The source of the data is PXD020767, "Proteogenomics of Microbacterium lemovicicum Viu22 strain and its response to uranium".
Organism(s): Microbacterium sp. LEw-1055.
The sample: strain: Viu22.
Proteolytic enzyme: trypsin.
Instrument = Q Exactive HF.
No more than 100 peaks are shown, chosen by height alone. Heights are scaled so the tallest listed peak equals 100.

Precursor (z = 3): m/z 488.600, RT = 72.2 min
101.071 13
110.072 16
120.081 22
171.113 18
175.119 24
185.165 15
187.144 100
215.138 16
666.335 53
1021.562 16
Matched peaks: a2 (187.144), y5 (666.335), y1 (175.119), immonium H (110.072), b2 (215.138), y8 (1021.562), immonium Q (101.071)
Putative IDs:
1. TLVEELLPQHER, highly likely
Modified residues: none
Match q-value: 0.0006